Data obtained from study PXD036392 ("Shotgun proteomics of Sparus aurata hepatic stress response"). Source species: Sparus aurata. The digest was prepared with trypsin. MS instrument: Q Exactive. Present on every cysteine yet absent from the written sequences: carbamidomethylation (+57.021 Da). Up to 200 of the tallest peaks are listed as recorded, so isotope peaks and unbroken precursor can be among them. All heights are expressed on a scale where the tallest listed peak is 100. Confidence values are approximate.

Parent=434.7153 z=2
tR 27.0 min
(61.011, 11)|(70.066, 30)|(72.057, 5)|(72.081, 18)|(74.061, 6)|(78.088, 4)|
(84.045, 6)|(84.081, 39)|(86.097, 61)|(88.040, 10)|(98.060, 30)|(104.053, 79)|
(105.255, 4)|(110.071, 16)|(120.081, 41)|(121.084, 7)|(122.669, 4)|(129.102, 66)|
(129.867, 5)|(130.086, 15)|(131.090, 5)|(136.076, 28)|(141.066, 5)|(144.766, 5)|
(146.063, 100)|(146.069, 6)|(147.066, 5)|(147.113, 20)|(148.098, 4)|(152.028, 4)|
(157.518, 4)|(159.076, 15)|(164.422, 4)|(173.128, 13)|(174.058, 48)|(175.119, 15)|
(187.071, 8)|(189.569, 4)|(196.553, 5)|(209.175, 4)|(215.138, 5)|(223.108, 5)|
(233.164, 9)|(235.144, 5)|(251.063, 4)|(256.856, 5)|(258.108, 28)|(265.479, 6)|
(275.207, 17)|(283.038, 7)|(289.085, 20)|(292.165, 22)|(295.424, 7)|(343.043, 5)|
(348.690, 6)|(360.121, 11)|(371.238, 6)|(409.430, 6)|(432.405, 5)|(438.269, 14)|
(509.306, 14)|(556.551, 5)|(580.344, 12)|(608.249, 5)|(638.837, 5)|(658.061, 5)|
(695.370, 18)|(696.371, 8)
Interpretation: [Acetyl]-MDAAYKK
Confidence: confident
PTMs: acetylation on the N-terminus; Molecular formula: C38H61N9O12S; Monoisotopic mass: 867.4160 Da; Error: +0.0 ppm; Share of listed intensity explained: 54%; Protein match: Phenylalanine-4-hydroxylase (PAH, A0A671WTF0); Residues: 1-7; Order taken from the database: none
Ion assignments: y1 +K = 147.113 | y2 +K = 275.207 | y3 +Y = 438.269 | y4 +A = 509.306 | y5 +A = 580.344 | y6 +D = 695.370 | b1 +[Acetyl]-M = 174.058 | b2 +D = 289.085 | b3 +A = 360.121 | y1-H2O = 129.102 | y1-NH3 = 130.086 | a1 = 146.063 | internal DAA = 258.108 | K-NH3 immonium = 84.081 | D immonium = 88.040 | M immonium = 104.053 | Y immonium = 136.076 | a1 13C = 147.066 | y6 13C = 696.371